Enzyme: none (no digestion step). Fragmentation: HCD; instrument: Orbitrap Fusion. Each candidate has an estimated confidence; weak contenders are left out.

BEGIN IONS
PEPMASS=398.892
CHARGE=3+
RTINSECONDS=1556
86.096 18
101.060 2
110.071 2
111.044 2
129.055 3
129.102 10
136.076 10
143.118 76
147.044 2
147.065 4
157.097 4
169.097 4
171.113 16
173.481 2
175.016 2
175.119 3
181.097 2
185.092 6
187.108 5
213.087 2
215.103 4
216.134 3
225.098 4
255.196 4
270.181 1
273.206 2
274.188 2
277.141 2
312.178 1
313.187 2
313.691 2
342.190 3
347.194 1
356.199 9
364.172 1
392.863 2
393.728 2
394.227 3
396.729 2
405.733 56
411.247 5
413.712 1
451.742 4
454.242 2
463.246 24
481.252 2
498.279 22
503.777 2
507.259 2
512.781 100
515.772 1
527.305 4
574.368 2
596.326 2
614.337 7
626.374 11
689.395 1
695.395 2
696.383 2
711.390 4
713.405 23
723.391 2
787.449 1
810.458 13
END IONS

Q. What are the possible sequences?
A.
1. GIVDPSKSHRV: 99%

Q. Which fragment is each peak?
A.
86.10	Imm-L/I
110.07	Imm-H
143.12	a2
157.10	int PS-CO
171.11	b2
185.09	int PS
187.11	int VD-CO
213.09	int DP
215.10	int VD
216.13	int SK
225.10	int SH
270.18	b3
274.19	y2
313.19	int PSK
313.69	y5++
342.19	y9+++
396.73	y7-H2O++
405.73	y7++
411.25	y3
454.24	y8-H2O++
463.25	y8++
481.25	y4-NH3
498.28	y4
503.78	y9-H2O++
512.78	y9++
626.37	y5
695.40	y6-H2O
696.38	y6-NH3
713.41	y6
810.46	y7